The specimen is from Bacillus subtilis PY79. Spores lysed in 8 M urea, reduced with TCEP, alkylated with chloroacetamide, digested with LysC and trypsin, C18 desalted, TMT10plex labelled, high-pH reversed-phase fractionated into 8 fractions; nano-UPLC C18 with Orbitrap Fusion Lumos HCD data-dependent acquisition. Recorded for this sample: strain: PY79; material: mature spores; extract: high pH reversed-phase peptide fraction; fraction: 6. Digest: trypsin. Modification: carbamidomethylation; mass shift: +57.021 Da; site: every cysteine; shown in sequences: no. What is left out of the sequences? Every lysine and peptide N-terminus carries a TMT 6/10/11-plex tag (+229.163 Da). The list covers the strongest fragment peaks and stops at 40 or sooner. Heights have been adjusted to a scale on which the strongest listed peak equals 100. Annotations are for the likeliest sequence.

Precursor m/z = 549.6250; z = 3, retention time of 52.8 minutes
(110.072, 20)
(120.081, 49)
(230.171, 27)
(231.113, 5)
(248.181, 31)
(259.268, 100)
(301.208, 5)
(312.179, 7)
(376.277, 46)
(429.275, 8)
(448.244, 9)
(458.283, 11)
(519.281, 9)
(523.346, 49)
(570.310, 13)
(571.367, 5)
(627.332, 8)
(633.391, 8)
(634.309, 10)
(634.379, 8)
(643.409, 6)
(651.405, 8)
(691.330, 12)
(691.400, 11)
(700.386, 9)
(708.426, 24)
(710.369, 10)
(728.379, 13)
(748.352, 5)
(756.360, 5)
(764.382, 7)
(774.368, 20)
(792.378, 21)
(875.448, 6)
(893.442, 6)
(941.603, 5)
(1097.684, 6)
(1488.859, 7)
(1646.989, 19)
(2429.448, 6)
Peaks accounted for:
* 376.277 = y1 +K
* 523.346 = y2 +F
* 651.405 = y3 +Q
* 708.426 = y4 +G
* 301.208 = b1 +A
* 448.244 = b2 +M(ox)
* 519.281 = b3 +A
* 634.309 = b4 +N(deam)
* 691.330 = b5 +G
* 792.378 = b6 +T
* 633.391 = y3-H2O
* 634.379 = y3-NH3
* 691.400 = y4-NH3
* 570.310 = b4-CH4SO
* 627.332 = b5-CH4SO
* 728.379 = b6-CH4SO
* 774.368 = b6-H2O
* 875.448 = b7-CH4SO
* 764.382 = a6
* 120.081 = imm(F)
* 230.171 = cleaved tag
Best candidate: AM(ox)AN(deam)GTFGQFK, 99%
Mods: oxidation on M2 and deamidation on N4
Elemental formula: C68[13C]8H117N15[15N]2O21S
Monoisotopic mass: 1645.8540 Da
Precursor mass error: -0.5 ppm
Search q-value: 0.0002
From protein: Probable NADH-dependent butanol dehydrogenase 1 (yugJ, O05239)
Location: 362-372
Protein's organism: Bacillus subtilis
Precursor neutral mass: 1645.853 Da
Order not fixed by the main ion series: none